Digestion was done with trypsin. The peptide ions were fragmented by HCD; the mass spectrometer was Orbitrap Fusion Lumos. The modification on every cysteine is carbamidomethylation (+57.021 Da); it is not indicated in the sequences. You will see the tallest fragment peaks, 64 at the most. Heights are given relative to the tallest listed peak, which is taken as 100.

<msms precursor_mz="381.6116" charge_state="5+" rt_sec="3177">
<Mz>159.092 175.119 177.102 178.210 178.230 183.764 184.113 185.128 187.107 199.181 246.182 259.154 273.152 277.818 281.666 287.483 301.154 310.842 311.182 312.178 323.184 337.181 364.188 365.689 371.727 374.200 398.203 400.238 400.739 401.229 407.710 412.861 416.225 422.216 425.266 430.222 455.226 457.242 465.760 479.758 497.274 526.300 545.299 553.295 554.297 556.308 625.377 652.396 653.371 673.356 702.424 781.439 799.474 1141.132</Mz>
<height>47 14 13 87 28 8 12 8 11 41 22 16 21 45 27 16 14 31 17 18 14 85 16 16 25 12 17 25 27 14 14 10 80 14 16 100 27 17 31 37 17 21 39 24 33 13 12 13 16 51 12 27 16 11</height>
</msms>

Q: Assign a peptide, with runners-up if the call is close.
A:
1) PGRPHQWVFPK[GG]DVVK (0.95)

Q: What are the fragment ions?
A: {"b7^2": 430.222, "b6^2": 337.181, "b6": 673.356, "immonium W": 159.092, "b5": 545.299, "b8^2": 479.758, "PK[GG]DV internal": 554.297, "PK[GG]D internal": 455.226, "y6^2": 400.238, "b9^2": 553.295, "y2": 246.182, "b5^2": 273.152, "K[GG]DV internal": 457.242, "b3": 311.182, "y6": 799.474, "y5": 702.424}

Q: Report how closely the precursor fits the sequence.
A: Theoretical m/z = 381.6116, thus error = 0.0 ppm.